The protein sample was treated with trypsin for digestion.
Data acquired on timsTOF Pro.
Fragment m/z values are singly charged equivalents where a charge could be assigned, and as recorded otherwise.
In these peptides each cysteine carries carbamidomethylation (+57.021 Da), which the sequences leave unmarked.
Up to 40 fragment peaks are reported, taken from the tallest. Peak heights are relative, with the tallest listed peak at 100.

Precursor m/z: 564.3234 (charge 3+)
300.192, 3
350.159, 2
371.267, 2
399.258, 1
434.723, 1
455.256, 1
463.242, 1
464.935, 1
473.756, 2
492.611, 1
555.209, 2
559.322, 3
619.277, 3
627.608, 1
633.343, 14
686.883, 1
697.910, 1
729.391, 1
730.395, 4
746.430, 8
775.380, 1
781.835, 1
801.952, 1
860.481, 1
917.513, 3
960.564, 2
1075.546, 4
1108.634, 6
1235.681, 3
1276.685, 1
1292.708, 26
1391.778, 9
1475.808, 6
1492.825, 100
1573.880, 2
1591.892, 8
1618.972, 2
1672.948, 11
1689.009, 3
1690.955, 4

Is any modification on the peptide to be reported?
Yep: hydroxyisobutyrylation on K8.

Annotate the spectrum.
350.159 -> y(3) | 463.242 -> y(4) | 633.343 -> y(6) | 746.430 -> y(7) | 960.564 -> y(8) | 1235.681 -> y(10) | 1292.708 -> y(11) | 1391.778 -> y(12) | 1492.825 -> y(13) | 1591.892 -> y(14) | 300.192 -> b(3) | 399.258 -> b(4) | 1475.808 -> y(13)-NH3 | 1573.880 -> y(14)-H2O | 371.267 -> a(4) | 1690.955 -> p

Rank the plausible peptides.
{"VVTVGQFK[hydroxyisobutyryl]IGLIHGH": "90%"}